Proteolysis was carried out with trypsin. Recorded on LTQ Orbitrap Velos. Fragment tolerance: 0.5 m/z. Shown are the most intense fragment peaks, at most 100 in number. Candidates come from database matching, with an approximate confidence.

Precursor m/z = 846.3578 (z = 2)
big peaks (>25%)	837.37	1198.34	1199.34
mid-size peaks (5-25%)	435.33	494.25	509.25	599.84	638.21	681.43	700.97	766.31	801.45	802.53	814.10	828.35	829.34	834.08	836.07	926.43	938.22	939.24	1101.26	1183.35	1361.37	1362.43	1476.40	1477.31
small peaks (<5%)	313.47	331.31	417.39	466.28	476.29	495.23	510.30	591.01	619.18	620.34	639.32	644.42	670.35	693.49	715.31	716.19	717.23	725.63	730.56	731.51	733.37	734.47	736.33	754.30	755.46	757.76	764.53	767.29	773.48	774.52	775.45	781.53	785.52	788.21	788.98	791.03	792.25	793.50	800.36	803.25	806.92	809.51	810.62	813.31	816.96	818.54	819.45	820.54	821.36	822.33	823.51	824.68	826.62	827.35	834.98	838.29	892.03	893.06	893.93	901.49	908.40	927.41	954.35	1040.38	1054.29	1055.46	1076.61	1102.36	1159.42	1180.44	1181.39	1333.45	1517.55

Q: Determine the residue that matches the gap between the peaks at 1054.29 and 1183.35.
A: The gap comes to 129.06. The residue that fits is glutamate (E), residue mass 129.04.

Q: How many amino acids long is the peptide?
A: It has 14 residues.

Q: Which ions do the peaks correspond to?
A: {"466.28": "a4", "494.25": "b4", "495.23": "b4+i", "509.25": "y4", "510.30": "y4+i", "638.21": "y5", "639.32": "y5+i", "681.43": "y11²⁺", "736.33": "b6-H2O", "754.30": "b6", "755.46": "b6+i", "766.31": "y6", "767.29": "y6+i", "908.40": "b8-H2O", "926.43": "b8", "927.41": "b8+i", "938.22": "y8", "939.24": "y8+i", "1054.29": "b9", "1055.46": "b9+i", "1101.26": "y9", "1102.36": "y9+i", "1180.44": "y10-H2O", "1183.35": "b10", "1198.34": "y10", "1199.34": "y10+i", "1361.37": "y11", "1362.43": "y11+i", "1476.40": "y12", "1477.31": "y12+i", "1517.55": "b13"}

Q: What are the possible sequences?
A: SKDYPYTAQEGQC(+45.99)R
Est. probability: 99%

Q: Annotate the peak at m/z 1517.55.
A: Ion: b13. m/z: 1517.55. Corresponds to the first 13 residues (SKDYPYTAQEGQC), charge 1+.

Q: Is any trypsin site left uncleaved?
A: 1 missed, following K2.

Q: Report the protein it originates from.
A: Uncharacterized protein (BEMITA_LOCUS708, A0A9N9ZZM6), residues 269 to 282.